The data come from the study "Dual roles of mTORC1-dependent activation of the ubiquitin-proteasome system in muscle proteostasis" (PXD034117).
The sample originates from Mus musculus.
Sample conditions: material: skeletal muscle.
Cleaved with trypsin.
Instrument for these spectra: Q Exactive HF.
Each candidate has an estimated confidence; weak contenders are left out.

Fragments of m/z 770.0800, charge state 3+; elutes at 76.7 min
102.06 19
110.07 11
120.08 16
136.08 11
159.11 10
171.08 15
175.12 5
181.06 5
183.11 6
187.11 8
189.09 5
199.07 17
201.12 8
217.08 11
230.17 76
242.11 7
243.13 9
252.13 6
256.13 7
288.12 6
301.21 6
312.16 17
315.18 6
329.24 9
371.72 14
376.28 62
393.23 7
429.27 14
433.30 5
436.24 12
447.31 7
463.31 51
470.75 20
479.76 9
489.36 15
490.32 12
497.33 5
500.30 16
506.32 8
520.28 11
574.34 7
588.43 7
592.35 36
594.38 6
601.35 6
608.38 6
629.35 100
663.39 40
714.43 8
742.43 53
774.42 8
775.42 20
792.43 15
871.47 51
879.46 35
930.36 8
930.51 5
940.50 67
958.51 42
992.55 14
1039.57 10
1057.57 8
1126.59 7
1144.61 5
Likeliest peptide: [+229.1629]-AQAELESVSTALSEAESK[+229.1629] (90%)
Mods: a TMT 6/10/11-plex tag on the N-terminus and a TMT 6/10/11-plex tag on K18; Theoretical neutral mass: 2307.2211 Da; Error: -1.3 ppm; Share of listed intensity explained: 75%; Cleavages seen: 16 of 17; Protein: Myosin-14 (Myh14, Q6URW6); Protein positions: 1306-1323; Protein's organism: Mus musculus; Precursor neutral mass: 2307.218 Da; Residues the ladder does not order: T10-A11
Identified fragments: 376.28 is y_1; 463.31 is y_2; 592.35 is y_3; 663.39 is y_4; 792.43 is y_5; 879.46 is y_6; 992.55 is y_7; 940.50 is y_16^2+; 301.21 is b_1; 429.27 is b_2; 500.30 is b_3; 629.35 is b_4; 742.43 is b_5; 871.47 is b_6; 958.51 is b_7; 1057.57 is b_8; 1144.61 is b_9; 574.34 is y_3-H2O; 774.42 is y_5-H2O; 1039.57 is b_8-H2O; 1126.59 is b_9-H2O; 601.35 is a_4; 930.51 is a_7; 159.11 is int(SV-CO); 171.08 is int(ST-H2O); 183.11 is int(LS-H2O); 187.11 is int(SV); 189.09 is int(ST); 199.07 is int(ES-H2O); 201.12 is int(LS); 217.08 is int(ES); 243.13 is int(EL); 288.12 is int(SEA); 102.06 is Imm-E; 230.17 is whole tag